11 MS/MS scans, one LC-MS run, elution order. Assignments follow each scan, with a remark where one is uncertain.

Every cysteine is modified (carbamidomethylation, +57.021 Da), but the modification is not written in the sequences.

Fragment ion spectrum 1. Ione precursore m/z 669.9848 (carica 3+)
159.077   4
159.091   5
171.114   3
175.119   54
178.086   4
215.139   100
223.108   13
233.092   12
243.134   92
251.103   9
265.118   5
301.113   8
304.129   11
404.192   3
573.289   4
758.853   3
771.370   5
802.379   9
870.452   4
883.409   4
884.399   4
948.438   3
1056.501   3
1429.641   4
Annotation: 175.12 -> y1 +R, 404.19 -> y3 +ND, 883.41 -> y16(2+), 243.13 -> b2 +LE, 771.37 -> y6-NH3, 870.45 -> y7-NH3, 1056.50 -> y9-NH3, 215.14 -> a2, 159.08 -> internal-SA, 223.11 -> internal-YS-CO, 233.09 -> internal-YS-H2O, 251.10 -> internal-YS, 301.11 -> internal-AND
Putative IDs:
#1 LEYSAANDAGEVEVRNDR (tentative)

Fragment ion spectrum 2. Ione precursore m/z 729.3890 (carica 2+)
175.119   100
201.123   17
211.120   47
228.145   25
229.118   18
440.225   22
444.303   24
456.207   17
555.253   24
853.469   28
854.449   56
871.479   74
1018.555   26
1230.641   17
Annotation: 175.12 -> y1 +R, 1018.56 -> y10, 1230.64 -> y12 +PD, 228.15 -> b2 +AR, 440.23 -> b4 +PD, 555.25 -> b5 +D, 211.12 -> b2-NH3, 201.12 -> internal-SL
Putative IDs:
#1 ARPDDSVSLSALAR (good)
Order taken from the database: A1-R2, P3-D4, S6-A13

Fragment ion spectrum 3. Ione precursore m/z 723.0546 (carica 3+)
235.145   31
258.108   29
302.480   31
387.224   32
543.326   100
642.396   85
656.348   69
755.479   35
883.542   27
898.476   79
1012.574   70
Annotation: 387.22 -> y4, 543.33 -> y5 +R, 642.40 -> y6 +V, 755.48 -> y7 +L, 883.54 -> y8 +Q, 1012.57 -> y9 +E, 656.35 -> b6, 898.48 -> b8 +LE, 258.11 -> internal-EQ
Putative IDs:
#1 RAQAQTLEEQEQLVRPTIG (good)
Order taken from the database: R1-T6, L7-E8, E9-Q10, P16-G19

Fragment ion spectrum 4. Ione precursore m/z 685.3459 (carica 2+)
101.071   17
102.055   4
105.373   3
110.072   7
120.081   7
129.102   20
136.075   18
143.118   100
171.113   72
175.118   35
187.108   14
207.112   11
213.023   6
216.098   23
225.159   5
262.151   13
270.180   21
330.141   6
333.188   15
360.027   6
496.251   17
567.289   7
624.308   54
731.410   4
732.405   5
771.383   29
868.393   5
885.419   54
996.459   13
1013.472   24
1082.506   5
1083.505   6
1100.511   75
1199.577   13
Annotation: 175.12 -> y1 +R, 262.15 -> y2 +S, 333.19 -> y3 +A, 496.25 -> y4 +Y, 567.29 -> y5 +A, 624.31 -> y6 +G, 771.38 -> y7 +F, 885.42 -> y8 +N, 1013.47 -> y9 +Q, 1100.51 -> y10 +S, 1199.58 -> y11 +V, 171.11 -> b2 +GI, 270.18 -> b3 +V, 868.39 -> y8-NH3, 996.46 -> y9-NH3, 1082.51 -> y10-H2O, 143.12 -> a2, 187.11 -> internal-VS, 216.10 -> internal-SQ, 330.14 -> internal-SQN, 101.07 -> Imm-Q, 120.08 -> Imm-F, 136.08 -> Imm-Y, 1083.51 -> y10-H2O+i
Putative IDs:
#1 GIVSQNFGAYASR (firm)
Order taken from the database: G1-I2

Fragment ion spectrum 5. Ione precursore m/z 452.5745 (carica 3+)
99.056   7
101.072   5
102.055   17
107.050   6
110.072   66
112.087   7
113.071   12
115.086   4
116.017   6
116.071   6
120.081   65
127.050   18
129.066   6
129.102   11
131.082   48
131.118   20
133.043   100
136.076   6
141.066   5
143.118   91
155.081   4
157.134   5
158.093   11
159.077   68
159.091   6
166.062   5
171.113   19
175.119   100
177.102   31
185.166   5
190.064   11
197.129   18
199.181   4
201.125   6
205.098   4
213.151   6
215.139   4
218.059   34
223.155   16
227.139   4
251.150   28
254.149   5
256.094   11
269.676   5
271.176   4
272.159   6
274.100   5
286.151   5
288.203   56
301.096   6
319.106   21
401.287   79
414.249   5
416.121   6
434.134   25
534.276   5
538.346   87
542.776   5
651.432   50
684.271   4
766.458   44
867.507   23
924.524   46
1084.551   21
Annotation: 175.12 -> y1 +R, 288.20 -> y2 +L, 401.29 -> y3 +I, 538.35 -> y4 +H, 269.68 -> y4(2+), 651.43 -> y5 +L, 766.46 -> y6 +D, 867.51 -> y7 +T, 924.52 -> y8 +G, 1084.55 -> y9 +C, 542.78 -> y9(2+), 159.08 -> b2 +TG, 272.16 -> b3 +I, 158.09 -> y1-NH3, 271.18 -> y2-NH3, 141.07 -> b2-H2O, 254.15 -> b3-H2O, 131.08 -> a2, 143.12 -> internal-GI-CO, 171.11 -> internal-GI, 190.06 -> internal-CG-CO, 218.06 -> internal-CG, 223.16 -> internal-LH-CO, 251.15 -> internal-LH, 301.10 -> internal-CGT-H2O, 319.11 -> internal-CGT, 434.13 -> internal-CGTD, 110.07 -> Imm-H, 112.09 -> Imm-R-NH3, 133.04 -> Imm-C(cam)
Putative IDs:
#1 TGICGTDLHILR (firm)
Order taken from the database: T1-G2

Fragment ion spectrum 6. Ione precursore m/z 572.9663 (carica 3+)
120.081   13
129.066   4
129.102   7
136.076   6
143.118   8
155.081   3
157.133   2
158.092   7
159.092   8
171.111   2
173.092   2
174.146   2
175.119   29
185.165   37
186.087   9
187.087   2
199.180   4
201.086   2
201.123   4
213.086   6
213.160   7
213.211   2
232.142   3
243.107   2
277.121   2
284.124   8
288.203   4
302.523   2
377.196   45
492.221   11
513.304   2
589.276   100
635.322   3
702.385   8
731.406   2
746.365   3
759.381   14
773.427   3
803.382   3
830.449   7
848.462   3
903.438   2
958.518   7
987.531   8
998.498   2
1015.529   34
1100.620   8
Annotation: 175.12 -> y1 +R, 377.20 -> y3 +AM, 492.22 -> y4 +D, 589.28 -> y5 +P, 759.38 -> y7 +GI, 213.16 -> b2 +VI, 702.39 -> b6, 773.43 -> b7 +A, 830.45 -> b8 +G, 958.52 -> b9 +Q, 1015.53 -> b10 +G, 158.09 -> y1-NH3, 998.50 -> b10-NH3, 185.17 -> a2, 987.53 -> a10, 129.07 -> internal-AG, 143.12 -> internal-IG-CO, 171.11 -> internal-IG, 173.09 -> internal-EA-CO, 186.09 -> internal-GQ, 201.09 -> internal-EA, 213.09 -> internal-PD, 243.11 -> internal-GQG, 284.12 -> internal-PDA, 120.08 -> Imm-F
Putative IDs:
#1 VIGRFEAGQGIPDAMR (firm)
Order taken from the database: V1-I2, G3-E6, A14-M15

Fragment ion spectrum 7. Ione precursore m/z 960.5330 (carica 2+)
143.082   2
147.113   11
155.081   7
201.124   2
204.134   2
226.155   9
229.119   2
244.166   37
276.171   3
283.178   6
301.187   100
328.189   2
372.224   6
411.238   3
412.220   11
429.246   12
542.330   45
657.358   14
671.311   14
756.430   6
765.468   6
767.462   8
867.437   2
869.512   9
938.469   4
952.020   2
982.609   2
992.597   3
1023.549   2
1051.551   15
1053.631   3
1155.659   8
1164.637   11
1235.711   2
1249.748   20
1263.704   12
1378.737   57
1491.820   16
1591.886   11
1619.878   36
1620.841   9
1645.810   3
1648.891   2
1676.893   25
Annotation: 147.11 -> y1 +K, 244.17 -> y2 +P, 301.19 -> y3 +G, 429.25 -> y4 +Q, 542.33 -> y5 +L, 657.36 -> y6 +D, 756.43 -> y7 +V, 869.51 -> y8 +L, 1053.63 -> y10 +AI, 1249.75 -> y12 +PV, 767.46 -> y15(2+) +AGR, 143.08 -> b2 +AA, 671.31 -> b7, 867.44 -> b9 +PV, 938.47 -> b10 +A, 1051.55 -> b11 +I, 1164.64 -> b12 +L, 1263.70 -> b13 +V, 1378.74 -> b14 +D, 1491.82 -> b15 +L, 1619.88 -> b16 +Q, 1676.89 -> b17 +G, 226.16 -> y2-H2O, 283.18 -> y3-H2O, 411.24 -> y4-H2O, 412.22 -> y4-NH3, 1235.71 -> a13, 1591.89 -> a16, 952.02 -> parent-NH3(2+), 155.08 -> internal-GP, 201.12 -> internal-DL-CO, 229.12 -> internal-DL, 328.19 -> internal-LVD
Putative IDs:
#1 AAEDAGRPVAILVDLQGPK (firm)
Order taken from the database: E3-D4, A5-R7, P8-V9

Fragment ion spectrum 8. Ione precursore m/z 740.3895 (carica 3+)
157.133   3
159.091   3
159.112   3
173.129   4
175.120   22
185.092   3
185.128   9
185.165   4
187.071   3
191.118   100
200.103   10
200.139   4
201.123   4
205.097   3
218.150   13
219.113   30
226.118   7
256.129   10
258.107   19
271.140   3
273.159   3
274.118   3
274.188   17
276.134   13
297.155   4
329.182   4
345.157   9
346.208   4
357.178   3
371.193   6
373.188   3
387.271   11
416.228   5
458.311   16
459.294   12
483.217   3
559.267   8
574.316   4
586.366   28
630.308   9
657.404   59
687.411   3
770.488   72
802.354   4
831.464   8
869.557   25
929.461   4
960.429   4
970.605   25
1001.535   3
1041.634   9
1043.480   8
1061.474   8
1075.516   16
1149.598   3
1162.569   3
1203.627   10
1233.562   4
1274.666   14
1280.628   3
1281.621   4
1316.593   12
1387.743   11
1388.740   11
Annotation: 218.15 -> y2 +AK, 346.21 -> y3 +Q, 459.29 -> y4 +L, 574.32 -> y5 +D, 687.41 -> y6 +L, 831.46 -> y8 +GS, 416.23 -> y8(2+), 1075.52 -> y10 +DE, 1203.63 -> y11 +K, 1274.67 -> y12 +A, 1387.74 -> y13 +L, 219.11 -> b2 +AF, 276.13 -> b3 +G, 200.14 -> y2-H2O, 201.12 -> y2-NH3, 329.18 -> y3-NH3, 345.16 -> b4-H2O, 191.12 -> a2, 258.11 -> internal-GEA, 357.18 -> internal-DLQ, 371.19 -> internal-GEAI, 1388.74 -> y13+i
Putative IDs:
#1 AFGSVGEAILAKDEGSLDLQAK (firm)
Order taken from the database: A1-F2, S4-I9, D13-E14, G15-S16, A21-K22

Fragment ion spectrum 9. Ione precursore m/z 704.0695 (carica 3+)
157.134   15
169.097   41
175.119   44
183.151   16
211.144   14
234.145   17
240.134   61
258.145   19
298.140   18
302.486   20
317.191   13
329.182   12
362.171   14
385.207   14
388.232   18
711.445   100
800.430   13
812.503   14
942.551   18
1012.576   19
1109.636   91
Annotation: 175.12 -> y1 +R, 317.19 -> y3 +AA, 388.23 -> y4 +A, 711.45 -> y7 +PLI, 812.50 -> y8 +T, 1012.58 -> y10 +AE, 1109.64 -> y11 +P, 258.15 -> b3 +ASV, 240.13 -> b3-H2O, 169.10 -> internal-PA, 183.15 -> internal-LP-CO, 211.14 -> internal-LP, 298.14 -> internal-PAE, 362.17 -> internal-VFD, 385.21 -> internal-DVVA
Putative IDs:
#1 ASVVFDVVALPAETPLIAAAR (good)
Order taken from the database: A1-V3, V4-L10, A12-E13, P15-I17

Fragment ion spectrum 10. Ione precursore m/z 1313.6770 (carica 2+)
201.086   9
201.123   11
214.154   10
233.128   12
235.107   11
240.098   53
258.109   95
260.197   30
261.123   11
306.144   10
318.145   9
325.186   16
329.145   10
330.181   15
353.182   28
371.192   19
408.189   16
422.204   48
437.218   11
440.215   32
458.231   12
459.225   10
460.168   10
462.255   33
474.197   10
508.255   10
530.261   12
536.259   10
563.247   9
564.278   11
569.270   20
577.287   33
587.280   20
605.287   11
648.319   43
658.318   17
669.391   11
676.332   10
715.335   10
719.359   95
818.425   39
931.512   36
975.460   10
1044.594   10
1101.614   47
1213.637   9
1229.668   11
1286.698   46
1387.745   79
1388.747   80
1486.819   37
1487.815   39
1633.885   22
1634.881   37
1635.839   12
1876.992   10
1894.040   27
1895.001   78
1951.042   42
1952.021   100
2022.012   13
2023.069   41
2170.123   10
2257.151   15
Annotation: 260.20 -> y2 +IK, 462.26 -> y4 +SD, 577.29 -> y5 +D, 648.32 -> y6 +A, 719.36 -> y7 +A, 818.43 -> y8 +V, 931.51 -> y9 +L, 1044.59 -> y10 +L, 1101.61 -> y11 +G, 1229.67 -> y12 +Q, 1286.70 -> y13 +G, 1387.75 -> y14 +T, 1486.82 -> y15 +V, 1633.89 -> y16 +F, 258.11 -> b2 +EQ, 371.19 -> b3 +I, 458.23 -> b4 +S, 605.29 -> b5 +F, 676.33 -> b6 +A, 240.10 -> b2-H2O, 353.18 -> b3-H2O, 440.22 -> b4-H2O, 587.28 -> b5-H2O, 658.32 -> b6-H2O, 715.34 -> b7-H2O, 975.46 -> b9-H2O, 201.12 -> internal-IS, 233.13 -> internal-PY-CO, 235.11 -> internal-SF, 261.12 -> internal-PY, 306.14 -> internal-SFA, 318.15 -> internal-GPY, 408.19 -> internal-PYF, 1388.75 -> y14+i, 1487.82 -> y15+i, 1634.88 -> y16+i
Putative IDs:
#1 EQISFAGPYFVTGQGLLVAADSDIK (firm)
Order taken from the database: E1-Q2, G7-Y9, S22-D23, I24-K25

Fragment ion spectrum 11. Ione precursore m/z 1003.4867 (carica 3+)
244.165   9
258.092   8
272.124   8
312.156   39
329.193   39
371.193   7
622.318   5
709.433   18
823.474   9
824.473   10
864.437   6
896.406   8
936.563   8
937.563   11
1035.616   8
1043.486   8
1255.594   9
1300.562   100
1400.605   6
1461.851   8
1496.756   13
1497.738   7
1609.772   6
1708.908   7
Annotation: 896.41 -> y8, 1043.49 -> y9 +F, 1300.56 -> y11 +PC, 272.12 -> b3 +AEA, 371.19 -> b4 +V, 1255.59 -> b12, 1496.76 -> b15 +LAG, 1708.91 -> b17 +LV, 329.19 -> y3-H2O, 258.09 -> internal-PC
Putative IDs:
#1 AEAVTDFIHAAELAGLVPCFFSADEATR (good)
Order taken from the database: A1-A3, T5-E12, L13-G15, L16-V17, P18-C19, F21-R28

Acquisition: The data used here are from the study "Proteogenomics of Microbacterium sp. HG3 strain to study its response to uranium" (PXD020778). The sample was obtained from Microbacterium sp. Experimental condition: strain: HG3. Proteins were subjected to digestion with trypsin. For these measurements the instrument was Q Exactive HF.